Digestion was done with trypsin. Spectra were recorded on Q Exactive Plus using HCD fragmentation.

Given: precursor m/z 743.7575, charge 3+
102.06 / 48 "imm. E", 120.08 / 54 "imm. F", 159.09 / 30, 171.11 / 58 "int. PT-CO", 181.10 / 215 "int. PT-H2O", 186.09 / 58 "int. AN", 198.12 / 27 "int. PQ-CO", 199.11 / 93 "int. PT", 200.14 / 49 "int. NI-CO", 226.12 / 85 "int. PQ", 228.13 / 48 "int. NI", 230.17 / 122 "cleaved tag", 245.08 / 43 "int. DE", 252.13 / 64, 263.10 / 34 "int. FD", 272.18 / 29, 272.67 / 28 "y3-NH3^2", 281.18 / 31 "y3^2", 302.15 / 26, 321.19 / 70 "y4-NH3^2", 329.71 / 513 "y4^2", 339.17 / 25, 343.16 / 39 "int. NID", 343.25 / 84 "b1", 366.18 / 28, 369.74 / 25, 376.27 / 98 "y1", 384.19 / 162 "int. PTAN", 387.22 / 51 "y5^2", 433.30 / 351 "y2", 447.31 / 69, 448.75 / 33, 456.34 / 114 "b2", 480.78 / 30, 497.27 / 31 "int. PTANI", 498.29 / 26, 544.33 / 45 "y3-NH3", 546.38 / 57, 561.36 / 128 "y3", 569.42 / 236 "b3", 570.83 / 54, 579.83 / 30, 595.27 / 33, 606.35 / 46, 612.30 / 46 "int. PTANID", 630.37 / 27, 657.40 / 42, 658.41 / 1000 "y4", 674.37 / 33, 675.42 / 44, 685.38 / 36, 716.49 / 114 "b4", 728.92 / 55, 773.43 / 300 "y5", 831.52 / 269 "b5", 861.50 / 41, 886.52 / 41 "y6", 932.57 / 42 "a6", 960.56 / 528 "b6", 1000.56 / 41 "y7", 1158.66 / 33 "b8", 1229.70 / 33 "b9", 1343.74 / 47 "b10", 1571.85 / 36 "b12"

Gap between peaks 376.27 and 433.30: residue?
The distance between the peaks is 57.03, which fits the residue mass of glycine (G), 57.02.

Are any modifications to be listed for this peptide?
Yes, the peptide is modified: a TMT 6/10/11-plex tag on the N-terminus and a TMT 6/10/11-plex tag on K16.

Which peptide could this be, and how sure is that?
[TMT6plex]-ILIFDEPTANIDPQGK[TMT6plex]
Estimated confidence: high

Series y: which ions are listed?
y1, y2, y3, y4, y5, y6 and y7.

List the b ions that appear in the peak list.
b1, b2, b3, b4, b5, b6, b8, b9, b10 and b12.

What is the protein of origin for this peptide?
Metal ABC transporter ATP-binding protein (DQK91_17455, A0A6P1ZFS0), residues 158 to 173.